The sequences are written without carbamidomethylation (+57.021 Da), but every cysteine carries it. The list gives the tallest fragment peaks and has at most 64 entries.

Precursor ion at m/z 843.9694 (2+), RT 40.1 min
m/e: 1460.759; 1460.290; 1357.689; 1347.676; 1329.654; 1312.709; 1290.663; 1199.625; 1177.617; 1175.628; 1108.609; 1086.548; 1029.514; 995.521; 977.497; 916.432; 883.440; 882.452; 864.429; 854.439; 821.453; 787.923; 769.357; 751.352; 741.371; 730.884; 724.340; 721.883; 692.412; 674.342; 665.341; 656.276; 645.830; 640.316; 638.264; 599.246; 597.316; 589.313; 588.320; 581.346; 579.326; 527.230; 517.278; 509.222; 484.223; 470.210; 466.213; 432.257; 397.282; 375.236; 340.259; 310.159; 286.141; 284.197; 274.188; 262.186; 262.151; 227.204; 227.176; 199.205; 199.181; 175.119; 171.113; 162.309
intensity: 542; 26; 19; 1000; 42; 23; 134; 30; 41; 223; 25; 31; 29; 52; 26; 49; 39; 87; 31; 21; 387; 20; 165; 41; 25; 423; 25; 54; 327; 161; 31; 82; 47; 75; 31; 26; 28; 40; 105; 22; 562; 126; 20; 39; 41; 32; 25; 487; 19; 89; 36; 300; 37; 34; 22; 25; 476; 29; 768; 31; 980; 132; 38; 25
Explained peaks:
175.119	y1
262.151	y2
375.236	y3
432.257	y4
579.326	y5
692.412	y6
821.453	y7
1175.628	y8
588.320	y8²⁺
1290.663	y9
645.830	y9²⁺
1347.676	y10
674.342	y10²⁺
1460.759	y11
730.884	y11²⁺
227.176	b2
340.259	b3
397.282	b4
995.521	b7
1108.609	b8
1312.709	b10
1329.654	y10-H2O
665.341	y10-H2O²⁺
721.883	y11-H2O²⁺
199.181	a2
171.113	internal IG
284.197	internal IIG
286.141	internal IGD
466.213	internal K(bio)E-H2O
470.210	internal DK(bio)
484.223	internal K(bio)E
527.230	internal GDK(bio)
599.246	internal DK(bio)E
640.316	internal IGDK(bio)
656.276	internal GDK(bio)E
Best candidate: LIIGDK(bio)EIFGISR (90%)
Elemental formula: C77H127N19O21S | Calculated mass: 1685.9175 Da | Backbone bonds with an ion: 11 of 12 | Neutral mass: 1685.924 Da

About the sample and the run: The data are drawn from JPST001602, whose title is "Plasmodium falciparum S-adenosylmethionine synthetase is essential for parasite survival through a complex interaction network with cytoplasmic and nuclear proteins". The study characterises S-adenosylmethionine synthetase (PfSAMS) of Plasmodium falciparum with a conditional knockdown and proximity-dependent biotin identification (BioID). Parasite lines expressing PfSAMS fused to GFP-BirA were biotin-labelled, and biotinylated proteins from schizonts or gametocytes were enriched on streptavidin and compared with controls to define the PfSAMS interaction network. Recorded for this sample: organism: Plasmodium falciparum; strain: NF54; extract: streptavidin pull-down of biotinylated proteins; method: nanoLC-MS/MS Orbitrap Exploris 480 DDA positive mode. Proteolysis: trypsin. Note that fragmentation was by HCD.